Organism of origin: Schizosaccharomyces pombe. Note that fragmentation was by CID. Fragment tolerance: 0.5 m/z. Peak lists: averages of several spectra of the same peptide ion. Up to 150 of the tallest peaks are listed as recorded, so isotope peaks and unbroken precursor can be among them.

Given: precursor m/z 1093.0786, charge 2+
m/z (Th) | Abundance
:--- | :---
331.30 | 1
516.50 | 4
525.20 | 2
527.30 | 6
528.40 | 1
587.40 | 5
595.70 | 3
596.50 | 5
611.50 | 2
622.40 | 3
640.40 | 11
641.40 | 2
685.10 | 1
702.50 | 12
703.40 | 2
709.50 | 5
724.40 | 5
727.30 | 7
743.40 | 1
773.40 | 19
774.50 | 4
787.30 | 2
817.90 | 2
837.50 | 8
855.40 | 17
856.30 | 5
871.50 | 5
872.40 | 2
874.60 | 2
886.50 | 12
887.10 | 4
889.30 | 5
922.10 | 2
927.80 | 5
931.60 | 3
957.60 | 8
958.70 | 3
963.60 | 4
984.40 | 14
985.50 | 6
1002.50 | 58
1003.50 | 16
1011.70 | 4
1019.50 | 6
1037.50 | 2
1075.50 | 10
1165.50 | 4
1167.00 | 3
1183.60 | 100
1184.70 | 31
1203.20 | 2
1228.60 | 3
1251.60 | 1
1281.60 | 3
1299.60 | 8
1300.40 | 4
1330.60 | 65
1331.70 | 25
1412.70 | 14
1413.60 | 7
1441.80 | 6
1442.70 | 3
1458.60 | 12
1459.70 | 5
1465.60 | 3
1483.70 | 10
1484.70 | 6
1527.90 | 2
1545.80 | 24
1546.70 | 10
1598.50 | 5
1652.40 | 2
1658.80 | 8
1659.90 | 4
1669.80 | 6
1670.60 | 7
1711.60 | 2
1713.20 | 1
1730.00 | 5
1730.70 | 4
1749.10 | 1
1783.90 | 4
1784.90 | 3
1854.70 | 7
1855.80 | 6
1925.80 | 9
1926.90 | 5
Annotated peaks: 527.30 b6, 528.40 b6 isotope, 587.40 y6, 622.40 b7-H2O, 640.40 b7, 641.40 b7 isotope, 702.50 y7, 703.40 y7 isotope, 727.30 b8, 773.40 y8, 774.50 y8 isotope, 837.50 b9-H2O, 855.40 b9, 856.30 b9 isotope, 886.50 y9, 922.10 y18^2+, 957.60 y10, 958.70 y10 isotope, 984.40 b10-H2O, 1002.50 b10, 1003.50 b10 isotope, 1165.50 y12-H2O, 1183.60 y12, 1184.70 y12 isotope, 1228.60 b12, 1281.60 b13-H2O, 1299.60 b13, 1300.40 b13 isotope, 1330.60 y13, 1331.70 y13 isotope, 1412.70 b14, 1413.60 b14 isotope, 1458.60 y14, 1459.70 y14 isotope, 1483.70 b15, 1484.70 b15 isotope, 1545.80 y15, 1546.70 y15 isotope, 1658.80 y16, 1659.90 y16 isotope, 1669.80 b17, 1730.00 y17, 1783.90 b18, 1784.90 b18 isotope, 1925.80 b20, 1926.90 b20 isotope
Rank 1: AAAEIALSQFPEALADANAALK, 0.99
Modifications: none
Formula: C97H157N25O32
Calculated monoisotopic mass: 2184.1426 Da
Intensity explained: 80%
Protein match: ER protein translocation subcomplex subunit sec67 (sec67, O14085)
Position in protein: 116-137
Taxon: Schizosaccharomyces pombe